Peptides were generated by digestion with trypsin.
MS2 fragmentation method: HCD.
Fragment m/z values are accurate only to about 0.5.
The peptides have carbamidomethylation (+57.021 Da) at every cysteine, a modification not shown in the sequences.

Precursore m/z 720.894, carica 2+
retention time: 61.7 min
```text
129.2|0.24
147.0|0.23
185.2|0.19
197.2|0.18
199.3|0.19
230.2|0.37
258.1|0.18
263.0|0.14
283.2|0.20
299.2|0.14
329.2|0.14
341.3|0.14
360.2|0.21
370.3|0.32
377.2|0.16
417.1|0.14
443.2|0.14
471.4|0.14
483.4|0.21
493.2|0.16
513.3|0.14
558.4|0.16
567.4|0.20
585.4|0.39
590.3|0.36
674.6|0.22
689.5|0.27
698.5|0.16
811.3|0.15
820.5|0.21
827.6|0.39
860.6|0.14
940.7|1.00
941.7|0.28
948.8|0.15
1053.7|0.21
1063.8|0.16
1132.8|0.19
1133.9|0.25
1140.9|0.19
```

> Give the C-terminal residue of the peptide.
R, that is, arginine.

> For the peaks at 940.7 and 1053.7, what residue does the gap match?
Between the peaks lies a gap of 113.0, matching leucine or isoleucine (L/I), for which the residue mass is 113.1.

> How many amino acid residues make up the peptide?
Its length is 13 residues.

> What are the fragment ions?
471.4 (y4) | 585.4 (y5 +N) | 698.5 (y6 +I) | 827.6 (y7 +E) | 940.7 (y8 +L) | 1053.7 (y9 +I) | 1140.9 (y10 +S) | 567.4 (y5-H2O) | 283.2 (b3-H2O) | 370.3 (b4-H2O) | 483.4 (b5-H2O) | 941.7 (y8 iso1)

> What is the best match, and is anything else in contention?
ATQSILEINPQAR 0.99

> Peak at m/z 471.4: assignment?
mz=471.4; ion=y4; description=the last 4 residues (PQAR), charge 1+

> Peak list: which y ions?
y4, y5, y6, y7, y8, y9 and y10.

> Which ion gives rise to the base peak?
m/z 940.7 is y8: the last 8 residues (LEINPQAR), charge 1+.